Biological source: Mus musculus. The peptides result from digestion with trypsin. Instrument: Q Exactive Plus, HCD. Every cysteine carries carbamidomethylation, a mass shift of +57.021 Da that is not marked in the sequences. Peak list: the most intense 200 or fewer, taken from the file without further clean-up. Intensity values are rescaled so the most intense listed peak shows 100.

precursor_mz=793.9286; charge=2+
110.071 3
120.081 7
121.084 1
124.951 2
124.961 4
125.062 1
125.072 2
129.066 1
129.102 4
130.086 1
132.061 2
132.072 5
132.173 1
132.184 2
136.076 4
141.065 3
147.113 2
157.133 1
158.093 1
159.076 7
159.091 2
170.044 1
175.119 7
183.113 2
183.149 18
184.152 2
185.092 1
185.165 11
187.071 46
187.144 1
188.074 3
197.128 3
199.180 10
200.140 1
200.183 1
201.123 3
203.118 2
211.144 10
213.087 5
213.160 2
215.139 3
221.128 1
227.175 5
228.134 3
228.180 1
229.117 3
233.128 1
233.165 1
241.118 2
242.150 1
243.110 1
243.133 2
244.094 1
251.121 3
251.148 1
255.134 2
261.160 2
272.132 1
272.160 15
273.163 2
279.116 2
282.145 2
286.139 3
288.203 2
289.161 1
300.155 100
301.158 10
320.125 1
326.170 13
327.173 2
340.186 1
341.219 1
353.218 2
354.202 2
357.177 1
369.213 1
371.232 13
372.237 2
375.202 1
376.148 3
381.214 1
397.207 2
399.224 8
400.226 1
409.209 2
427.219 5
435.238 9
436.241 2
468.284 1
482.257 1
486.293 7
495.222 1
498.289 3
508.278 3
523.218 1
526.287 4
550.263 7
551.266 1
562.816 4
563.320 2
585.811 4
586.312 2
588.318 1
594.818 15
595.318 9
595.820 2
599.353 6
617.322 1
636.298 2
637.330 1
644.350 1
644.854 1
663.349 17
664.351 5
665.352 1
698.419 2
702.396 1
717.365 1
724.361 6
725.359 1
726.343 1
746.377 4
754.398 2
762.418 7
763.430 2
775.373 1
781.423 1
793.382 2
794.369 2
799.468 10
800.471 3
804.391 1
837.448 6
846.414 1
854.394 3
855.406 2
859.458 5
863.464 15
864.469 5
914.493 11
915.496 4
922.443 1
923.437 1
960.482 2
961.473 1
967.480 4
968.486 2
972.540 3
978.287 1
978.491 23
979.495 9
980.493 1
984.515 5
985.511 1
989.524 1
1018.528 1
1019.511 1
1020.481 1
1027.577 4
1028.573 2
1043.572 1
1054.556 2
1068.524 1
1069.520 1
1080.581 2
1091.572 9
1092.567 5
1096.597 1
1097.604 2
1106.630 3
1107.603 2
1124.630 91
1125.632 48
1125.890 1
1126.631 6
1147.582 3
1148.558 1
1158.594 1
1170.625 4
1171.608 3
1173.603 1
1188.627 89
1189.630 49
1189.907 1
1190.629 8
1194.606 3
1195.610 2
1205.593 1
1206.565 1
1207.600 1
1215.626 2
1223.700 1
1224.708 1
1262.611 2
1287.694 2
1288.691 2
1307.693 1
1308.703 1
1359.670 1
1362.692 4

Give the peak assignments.
158.093: y1-NH3
159.076: a2
175.119: y1
183.113: int TV-H2O
183.149: int PL-CO
184.152: int PL-CO isotope
185.165: int LV-CO
187.071: b2
188.074: b2 isotope
197.128: int VP
201.123: int TV
211.144: int PL
213.160: int LV
215.139: int EL-CO
229.117: int LD
243.133: int EL
272.160: a3
273.163: a3 isotope
282.145: b3-H2O
288.203: y2
300.155: b3
301.158: b3 isotope
326.170: int PLD
327.173: int PLD isotope
381.214: b4-H2O
399.224: b4
400.226: b4 isotope
427.219: int PLDT
435.238: y3
436.241: y3 isotope
526.287: int PLDTV
550.263: y4
551.266: y4 isotope
562.816: y10-CH4SO 2+
563.320: y10-CH4SO 2+ isotope
585.811: y10-H2O 2+
586.312: y10-H2O 2+ isotope
594.818: y10 2+
595.318: y10 2+ isotope
595.820: y10 2+ 2nd isotope
599.353: y5-CH4SO
644.350: y11 2+
644.854: y11 2+ isotope
663.349: y5
664.351: y5 isotope
665.352: y5 2nd isotope
698.419: y6-CH4SO
762.418: y6
799.468: y7-CH4SO
800.471: y7-CH4SO isotope
863.464: y7
864.469: y7 isotope
914.493: y8-CH4SO
915.496: y8-CH4SO isotope
960.482: y8-H2O
961.473: y8-NH3
978.491: y8
979.495: y8 isotope
980.493: y8 2nd isotope
1027.577: y9-CH4SO
1028.573: y9-CH4SO isotope
1091.572: y9
1092.567: y9 isotope
1124.630: y10-CH4SO
1125.632: y10-CH4SO isotope
1126.631: y10-CH4SO 2nd isotope
1170.625: y10-H2O
1171.608: y10-NH3
1188.627: y10
1189.630: y10 isotope
1190.629: y10 2nd isotope
1223.700: y11-CH4SO
1224.708: y11-CH4SO isotope
1287.694: y11
1288.691: y11 isotope

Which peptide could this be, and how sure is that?
GELVPLDTVLDM(+15.99)LR
How sure: 0.99

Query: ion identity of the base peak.
m/z 300.155 is labelled b3, which refers to the first 3 residues (GEL), charge 1+.

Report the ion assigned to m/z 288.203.
What appears at m/z 288.203 is y2, namely the last 2 residues (LR), charge 1+.

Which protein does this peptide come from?
Adenylate kinase isoenzyme 1 (Ak1, Q9R0Y5), residues 64 to 77.

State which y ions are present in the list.
y1, y2, y3, y4, y5, y6, y7, y8, y9, y10 and y11.